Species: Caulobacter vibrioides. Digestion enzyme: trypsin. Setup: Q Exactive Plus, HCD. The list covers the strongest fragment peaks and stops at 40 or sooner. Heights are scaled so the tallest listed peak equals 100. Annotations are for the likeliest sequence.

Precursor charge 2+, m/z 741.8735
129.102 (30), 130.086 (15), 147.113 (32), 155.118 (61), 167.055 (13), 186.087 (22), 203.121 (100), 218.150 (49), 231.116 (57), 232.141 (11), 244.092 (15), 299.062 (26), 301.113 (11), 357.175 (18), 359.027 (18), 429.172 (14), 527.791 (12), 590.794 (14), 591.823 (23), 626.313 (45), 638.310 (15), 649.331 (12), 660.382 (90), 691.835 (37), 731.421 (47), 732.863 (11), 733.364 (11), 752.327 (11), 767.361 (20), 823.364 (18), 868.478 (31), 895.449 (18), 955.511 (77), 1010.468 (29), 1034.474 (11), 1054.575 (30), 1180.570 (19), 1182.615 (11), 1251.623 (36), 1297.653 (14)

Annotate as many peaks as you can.
* 232.141 = y2
* 660.382 = y6
* 731.421 = y7
* 868.478 = y8
* 955.511 = y9
* 1054.575 = y10
* 527.791 = y10^2
* 1182.615 = y12
* 591.823 = y12^2
* 1297.653 = y13
* 649.331 = y13^2
* 186.087 = b2
* 301.113 = b3
* 429.172 = b5
* 752.327 = b8
* 823.364 = b9
* 1251.623 = b13
* 626.313 = b13^2
* 732.863 = p-H2O^2
* 733.364 = p-NH3^2
* 244.092 = internal QD

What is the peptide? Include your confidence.
GQDGAVSHAPAFLGR
Conf.: 0.99

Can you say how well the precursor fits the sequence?
The theoretical value, m/z 741.8760, yields a relative error of -3.4 ppm.

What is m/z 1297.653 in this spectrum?
Assignment for m/z 1297.653: y13, i.e. the last 13 residues (DGAVSHAPAFLGR), charge 1+.

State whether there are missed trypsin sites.
No, none.